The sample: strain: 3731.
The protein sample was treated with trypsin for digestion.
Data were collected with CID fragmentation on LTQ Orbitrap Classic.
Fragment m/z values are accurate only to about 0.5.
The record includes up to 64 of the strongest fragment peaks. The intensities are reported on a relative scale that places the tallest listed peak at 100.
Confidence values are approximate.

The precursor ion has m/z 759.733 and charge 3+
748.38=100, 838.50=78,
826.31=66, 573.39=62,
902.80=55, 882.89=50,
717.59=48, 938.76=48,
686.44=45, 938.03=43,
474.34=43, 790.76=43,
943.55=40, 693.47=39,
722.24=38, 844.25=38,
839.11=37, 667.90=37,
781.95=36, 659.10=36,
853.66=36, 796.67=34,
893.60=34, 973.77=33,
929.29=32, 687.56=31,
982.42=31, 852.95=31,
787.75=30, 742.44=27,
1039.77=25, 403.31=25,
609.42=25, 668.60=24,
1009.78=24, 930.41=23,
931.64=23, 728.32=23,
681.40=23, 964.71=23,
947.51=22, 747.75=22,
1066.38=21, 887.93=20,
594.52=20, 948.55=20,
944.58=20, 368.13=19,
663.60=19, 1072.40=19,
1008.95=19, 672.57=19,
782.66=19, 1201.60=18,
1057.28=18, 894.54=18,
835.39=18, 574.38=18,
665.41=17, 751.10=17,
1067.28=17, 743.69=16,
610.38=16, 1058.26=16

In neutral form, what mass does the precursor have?
Computed: 2276.177 Da. Method: (m/z − 1.00728) × 3.

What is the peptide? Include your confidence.
EANAQLAHLKEEGEALVAAANK
ID confidence: 0.99
Could also be: n/a

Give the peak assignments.
368.13 = b4-H2O | 403.31 = y4 | 474.34 = y5 | 573.39 = y6 | 574.38 = y6 M+1 | 594.52 = b11-H2O++ | 609.42 = b6-H2O | 665.41 = y13++ | 667.90 = b12++ | 681.40 = b7-NH3 | 686.44 = y7 | 693.47 = y20+++ | 722.24 = y14++ | 790.76 = y15++ | 796.67 = b15++ | 826.31 = y16++ | 835.39 = b8 | 852.95 = b16++ | 882.89 = y17++ | 902.80 = b17++ | 938.03 = b18++ | 943.55 = y10 | 944.58 = y10 M+1 | 964.71 = b19-H2O++ | 973.77 = b19++ | 982.42 = y19++ | 1008.95 = b20++ | 1057.28 = b21-H2O++ | 1066.38 = b21++ or y21-NH3++ | 1072.40 = y11 | 1201.60 = y12

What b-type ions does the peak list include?
b8, b12, b15, b16, b17, b18, b19 and b20.

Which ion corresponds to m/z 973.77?
The m/z 973.77 peak is b19++, meaning the first 19 residues (EANAQLAHLKEEGEALVAA), charge 2+.